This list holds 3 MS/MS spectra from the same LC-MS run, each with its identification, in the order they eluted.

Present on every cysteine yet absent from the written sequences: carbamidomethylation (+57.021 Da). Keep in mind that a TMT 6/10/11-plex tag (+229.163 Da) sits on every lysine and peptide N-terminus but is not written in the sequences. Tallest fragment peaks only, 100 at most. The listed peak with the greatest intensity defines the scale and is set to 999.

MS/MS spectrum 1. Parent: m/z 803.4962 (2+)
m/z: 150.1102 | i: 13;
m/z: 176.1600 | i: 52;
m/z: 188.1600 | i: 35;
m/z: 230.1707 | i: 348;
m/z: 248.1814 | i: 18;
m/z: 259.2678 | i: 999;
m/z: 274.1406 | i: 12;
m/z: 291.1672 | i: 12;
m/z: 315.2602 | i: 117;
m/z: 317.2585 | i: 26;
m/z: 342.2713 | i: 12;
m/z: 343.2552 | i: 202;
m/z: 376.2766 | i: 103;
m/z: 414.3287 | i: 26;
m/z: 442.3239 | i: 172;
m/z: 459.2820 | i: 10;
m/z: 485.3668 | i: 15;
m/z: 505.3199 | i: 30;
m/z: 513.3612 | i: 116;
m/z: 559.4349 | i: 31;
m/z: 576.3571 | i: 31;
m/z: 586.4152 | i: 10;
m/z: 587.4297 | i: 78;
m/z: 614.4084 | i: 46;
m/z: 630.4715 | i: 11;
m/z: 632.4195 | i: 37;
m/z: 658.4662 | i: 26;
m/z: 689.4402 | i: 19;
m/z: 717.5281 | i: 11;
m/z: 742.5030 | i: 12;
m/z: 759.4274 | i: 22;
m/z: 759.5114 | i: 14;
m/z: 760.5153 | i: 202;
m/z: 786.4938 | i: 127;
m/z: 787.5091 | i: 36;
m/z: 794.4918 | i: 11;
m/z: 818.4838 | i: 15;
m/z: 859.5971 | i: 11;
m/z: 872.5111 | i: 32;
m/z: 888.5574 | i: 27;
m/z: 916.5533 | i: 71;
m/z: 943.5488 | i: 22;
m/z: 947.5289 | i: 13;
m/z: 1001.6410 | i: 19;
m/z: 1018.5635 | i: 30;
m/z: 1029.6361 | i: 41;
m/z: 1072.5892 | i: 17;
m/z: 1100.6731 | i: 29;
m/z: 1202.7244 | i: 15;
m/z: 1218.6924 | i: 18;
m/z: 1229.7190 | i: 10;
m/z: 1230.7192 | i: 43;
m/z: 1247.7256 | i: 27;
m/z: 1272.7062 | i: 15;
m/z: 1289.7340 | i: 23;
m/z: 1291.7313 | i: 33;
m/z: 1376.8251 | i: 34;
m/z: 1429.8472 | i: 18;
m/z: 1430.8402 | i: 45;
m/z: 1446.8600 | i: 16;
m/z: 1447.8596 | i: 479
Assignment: KAEELAEK isolated at M+1
Certainty: 90%
Protein match: Cysteine synthase (cysK, P37887) | Species: Bacillus subtilis
Fragment assignments: 230.1707 [intact tag]; 376.2766 [y1]; 505.3199 [y2]; 559.4349 [a1]; 576.3571 [y3]; 587.4297 [b1]; 630.4715 [a2]; 658.4662 [b2]; 689.4402 [y4]; 759.5114 [a3]; 760.5153 [a3 M+1]; 787.5091 [b3]; 818.4838 [y5]; 888.5574 [a4]; 916.5533 [b4]; 947.5289 [y6]; 1001.6410 [a5]; 1018.5635 [y7]; 1029.6361 [b5]; 1100.6731 [b6]; 1229.7190 [b7]; 1230.7192 [b7 M+1]

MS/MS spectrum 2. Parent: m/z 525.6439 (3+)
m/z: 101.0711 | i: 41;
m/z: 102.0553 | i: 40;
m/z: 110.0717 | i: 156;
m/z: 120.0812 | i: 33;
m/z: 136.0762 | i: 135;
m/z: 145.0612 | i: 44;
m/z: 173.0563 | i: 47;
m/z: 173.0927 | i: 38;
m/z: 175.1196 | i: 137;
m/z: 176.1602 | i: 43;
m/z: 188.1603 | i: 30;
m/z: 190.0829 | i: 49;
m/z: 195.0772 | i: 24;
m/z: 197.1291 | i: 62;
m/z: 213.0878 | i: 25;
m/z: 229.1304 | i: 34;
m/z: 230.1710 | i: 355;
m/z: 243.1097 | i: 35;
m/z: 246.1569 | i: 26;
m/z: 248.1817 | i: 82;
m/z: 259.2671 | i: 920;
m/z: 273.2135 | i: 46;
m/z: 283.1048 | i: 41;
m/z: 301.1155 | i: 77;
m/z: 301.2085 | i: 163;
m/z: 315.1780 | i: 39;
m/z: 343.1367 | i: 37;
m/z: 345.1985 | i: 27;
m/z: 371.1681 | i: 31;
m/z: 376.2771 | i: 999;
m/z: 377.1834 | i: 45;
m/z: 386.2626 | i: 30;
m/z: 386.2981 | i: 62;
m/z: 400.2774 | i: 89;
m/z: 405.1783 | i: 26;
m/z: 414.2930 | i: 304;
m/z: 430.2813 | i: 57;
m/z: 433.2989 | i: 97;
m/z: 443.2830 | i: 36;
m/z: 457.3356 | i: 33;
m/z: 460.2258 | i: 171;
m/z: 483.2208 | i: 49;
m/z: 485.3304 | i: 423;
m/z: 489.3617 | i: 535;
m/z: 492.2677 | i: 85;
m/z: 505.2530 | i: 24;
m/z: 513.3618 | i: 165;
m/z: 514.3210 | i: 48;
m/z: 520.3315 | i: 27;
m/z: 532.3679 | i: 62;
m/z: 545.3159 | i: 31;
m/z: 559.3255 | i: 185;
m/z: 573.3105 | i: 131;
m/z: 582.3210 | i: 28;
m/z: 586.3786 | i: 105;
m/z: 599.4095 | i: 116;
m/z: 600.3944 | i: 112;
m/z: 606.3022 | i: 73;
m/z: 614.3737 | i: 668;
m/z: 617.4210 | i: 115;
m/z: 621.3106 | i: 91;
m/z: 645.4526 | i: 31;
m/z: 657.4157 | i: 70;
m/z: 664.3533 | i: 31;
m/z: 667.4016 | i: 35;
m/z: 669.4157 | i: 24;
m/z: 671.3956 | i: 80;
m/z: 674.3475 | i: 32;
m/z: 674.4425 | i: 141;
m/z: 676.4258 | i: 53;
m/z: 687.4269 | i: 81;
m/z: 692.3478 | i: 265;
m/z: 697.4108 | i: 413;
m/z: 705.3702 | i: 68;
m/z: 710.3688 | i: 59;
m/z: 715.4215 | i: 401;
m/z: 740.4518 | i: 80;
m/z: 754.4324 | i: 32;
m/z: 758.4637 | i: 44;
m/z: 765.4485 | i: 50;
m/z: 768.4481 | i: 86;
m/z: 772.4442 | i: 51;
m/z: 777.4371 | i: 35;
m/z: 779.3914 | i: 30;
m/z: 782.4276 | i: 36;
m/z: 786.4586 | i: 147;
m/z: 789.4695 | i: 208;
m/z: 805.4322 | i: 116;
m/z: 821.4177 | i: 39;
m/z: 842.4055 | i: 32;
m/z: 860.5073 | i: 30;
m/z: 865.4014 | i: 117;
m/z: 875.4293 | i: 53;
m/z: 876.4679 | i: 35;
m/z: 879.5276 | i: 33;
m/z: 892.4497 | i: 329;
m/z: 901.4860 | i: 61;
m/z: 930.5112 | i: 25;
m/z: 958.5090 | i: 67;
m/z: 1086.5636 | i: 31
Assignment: AIAETAN[Deamidated]GQIK
Certainty: 99%
Protein match: Uncharacterized protein YvlB (yvlB, O34628) | Species: Bacillus subtilis
Fragment assignments: 101.0711 [Imm-Q]; 102.0553 [Imm-E]; 145.0612 [internal N[Deamidated]G-CO]; 173.0563 [internal N[Deamidated]G]; 173.0927 [internal TA]; 230.1710 [intact tag]; 273.2135 [a1]; 301.1155 [internal N[Deamidated]GQ]; 301.2085 [b1]; 376.2771 [y1]; 386.2981 [a2]; 414.2930 [b2]; 457.3356 [a3]; 485.3304 [b3]; 489.3617 [y2]; 586.3786 [a4]; 599.4095 [y3-H2O]; 600.3944 [y3-NH3]; 614.3737 [b4]; 617.4210 [y3]; 657.4157 [y4-NH3]; 674.4425 [y4]; 687.4269 [a5]; 697.4108 [b5-H2O]; 715.4215 [b5]; 758.4637 [a6]; 768.4481 [b6-H2O]; 772.4442 [y5-NH3]; 786.4586 [b6]; 789.4695 [y5]; 860.5073 [y6]; 901.4860 [b7]; 930.5112 [a8]; 958.5090 [b8]; 1086.5636 [b9]

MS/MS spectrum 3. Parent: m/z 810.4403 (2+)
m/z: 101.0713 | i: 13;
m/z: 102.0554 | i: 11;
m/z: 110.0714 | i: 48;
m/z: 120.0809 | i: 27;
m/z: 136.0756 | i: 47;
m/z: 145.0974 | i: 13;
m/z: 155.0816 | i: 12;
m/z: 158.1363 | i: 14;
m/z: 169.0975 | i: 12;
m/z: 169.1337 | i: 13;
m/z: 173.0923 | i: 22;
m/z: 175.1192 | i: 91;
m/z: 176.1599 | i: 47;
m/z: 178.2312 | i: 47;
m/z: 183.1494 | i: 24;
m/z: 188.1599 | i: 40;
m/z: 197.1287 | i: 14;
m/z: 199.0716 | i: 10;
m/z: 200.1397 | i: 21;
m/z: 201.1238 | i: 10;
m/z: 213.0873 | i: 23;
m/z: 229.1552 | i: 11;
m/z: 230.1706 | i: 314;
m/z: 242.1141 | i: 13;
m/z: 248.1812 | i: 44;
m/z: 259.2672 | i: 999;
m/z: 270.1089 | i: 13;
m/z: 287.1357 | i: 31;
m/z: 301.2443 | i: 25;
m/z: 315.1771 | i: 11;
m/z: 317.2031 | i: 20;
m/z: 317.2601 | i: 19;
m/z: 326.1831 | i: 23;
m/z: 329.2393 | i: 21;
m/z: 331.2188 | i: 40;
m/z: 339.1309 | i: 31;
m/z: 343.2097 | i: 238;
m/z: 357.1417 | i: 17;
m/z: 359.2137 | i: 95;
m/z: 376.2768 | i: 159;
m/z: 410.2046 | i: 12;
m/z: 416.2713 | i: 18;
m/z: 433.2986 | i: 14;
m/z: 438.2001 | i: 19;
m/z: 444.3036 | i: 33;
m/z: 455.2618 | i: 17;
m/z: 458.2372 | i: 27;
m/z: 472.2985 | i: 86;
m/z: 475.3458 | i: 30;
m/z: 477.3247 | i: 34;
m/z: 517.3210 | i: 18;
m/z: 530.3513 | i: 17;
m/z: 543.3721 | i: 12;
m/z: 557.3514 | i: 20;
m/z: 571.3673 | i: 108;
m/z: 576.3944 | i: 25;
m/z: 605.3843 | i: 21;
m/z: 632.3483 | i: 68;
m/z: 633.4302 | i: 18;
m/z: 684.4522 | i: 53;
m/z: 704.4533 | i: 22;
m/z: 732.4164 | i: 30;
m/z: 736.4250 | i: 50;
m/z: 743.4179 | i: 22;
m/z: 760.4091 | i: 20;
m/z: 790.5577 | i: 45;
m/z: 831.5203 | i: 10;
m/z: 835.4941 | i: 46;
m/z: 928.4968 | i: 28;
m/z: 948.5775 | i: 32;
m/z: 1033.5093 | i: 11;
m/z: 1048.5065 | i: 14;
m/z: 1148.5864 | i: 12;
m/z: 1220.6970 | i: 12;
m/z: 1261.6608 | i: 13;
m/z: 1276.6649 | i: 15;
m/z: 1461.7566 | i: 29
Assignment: EIVIFGSADDPAR isolated at M+1
Certainty: 99%
Protein match: Uncharacterized protein YyaL (yyaL, P37512) | Species: Bacillus subtilis
Fragment assignments: 102.0554 [Imm-E]; 120.0809 [Imm-F]; 175.1192 [y1]; 230.1706 [intact tag]; 326.1831 [y3-NH3]; 331.2188 [a1]; 343.2097 [y3]; 359.2137 [b1]; 444.3036 [a2]; 458.2372 [y4]; 472.2985 [b2]; 543.3721 [a3]; 571.3673 [b3]; 684.4522 [b4]; 831.5203 [b5]; 1048.5065 [y10]; 1276.6649 [b10]

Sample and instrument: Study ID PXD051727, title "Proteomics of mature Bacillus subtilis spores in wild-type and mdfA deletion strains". The biological source of the sample is Bacillus subtilis PY79. Recorded for this sample: strain: PY79; material: mature spores; extract: high pH reversed-phase peptide fraction; fraction: 3. Digestion was done with trypsin. Instrument | Orbitrap Fusion.